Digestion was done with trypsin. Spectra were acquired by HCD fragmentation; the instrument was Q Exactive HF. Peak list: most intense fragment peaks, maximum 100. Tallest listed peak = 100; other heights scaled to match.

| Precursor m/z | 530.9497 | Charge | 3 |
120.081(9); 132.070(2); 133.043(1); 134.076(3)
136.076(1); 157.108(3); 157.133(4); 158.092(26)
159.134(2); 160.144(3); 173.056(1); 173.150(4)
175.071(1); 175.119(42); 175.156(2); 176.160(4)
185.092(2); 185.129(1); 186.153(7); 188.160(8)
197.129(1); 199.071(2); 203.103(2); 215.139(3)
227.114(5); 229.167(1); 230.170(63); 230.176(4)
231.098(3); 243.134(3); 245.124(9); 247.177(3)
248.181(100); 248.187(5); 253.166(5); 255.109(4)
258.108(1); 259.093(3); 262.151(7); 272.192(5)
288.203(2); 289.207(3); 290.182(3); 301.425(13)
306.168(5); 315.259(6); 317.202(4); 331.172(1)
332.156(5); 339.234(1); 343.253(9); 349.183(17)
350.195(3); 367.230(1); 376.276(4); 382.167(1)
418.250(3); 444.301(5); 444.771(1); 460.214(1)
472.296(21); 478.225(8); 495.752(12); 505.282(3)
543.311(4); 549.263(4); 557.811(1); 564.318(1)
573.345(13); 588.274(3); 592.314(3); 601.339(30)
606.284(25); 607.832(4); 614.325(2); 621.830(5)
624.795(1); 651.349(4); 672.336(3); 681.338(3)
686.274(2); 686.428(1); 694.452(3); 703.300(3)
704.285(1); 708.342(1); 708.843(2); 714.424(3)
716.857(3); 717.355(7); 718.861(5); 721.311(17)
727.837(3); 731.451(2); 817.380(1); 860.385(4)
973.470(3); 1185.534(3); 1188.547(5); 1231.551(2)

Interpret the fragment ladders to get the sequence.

In neutral form, the 3+ precursor at m/z 530.9497 has a mass of 1589.827 Da.

y series from the C-terminal end, starting value H2O + H+ (19.018):
y1 175.119: +156.101 = R
y2 262.151: +87.032 = S
y3 349.183: +87.032 = S
y4 478.225: +129.042 = E
y5 549.263: +71.038 = A
y6 606.284: +57.021 = G
y7 721.311: +115.027 = D
Mass difference, last y ion to MH+: 869.52 = a gap, left open

b ladder, read from the N-terminal end, beginning with a proton (1.007):
b1 343.253: +342.246 = L/I with the terminal +229.16
b2 472.296: +129.043 = E
b3 601.339: +129.043 = E
b4 714.424: +113.085 = L/I

Joining the ladders at b 714.424 and y 721.311: 156.11 = R

We match the spectrum to [TMT6plex]-LEELRDGAESSR, calculated mass 1589.821 Da. The ladders do not distinguish L from I.

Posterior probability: 0.99
Peak annotations: {"y1": 175.12, "y2": 262.15, "y3": 349.18, "y4": 478.23, "y5": 549.26, "y6": 606.28, "y7": 721.31, "y9++": 495.75, "y11++": 624.80, "b1": 343.25, "b2": 472.30, "b3": 601.34, "b4": 714.42, "b9++": 621.83, "y1-H2O": 157.11, "y1-NH3": 158.09, "y2-NH3": 245.12, "y3-H2O": 331.17, "y3-NH3": 332.16, "y4-H2O": 460.21, "y6-H2O": 588.27, "y7-H2O": 703.30, "y7-NH3": 704.29, "y8-NH3": 860.39, "y9-NH3": 973.47, "y11-NH3": 1231.55, "a1": 315.26, "a2": 444.30, "a3": 573.35, "a4": 686.43, "internal-DG": 173.06, "internal-SS": 175.07, "internal-EL-CO": 215.14, "internal-EE-CO": 231.10, "internal-EL": 243.13, "internal-GAE": 258.11, "internal-EE": 259.09, "intact tag": 230.17}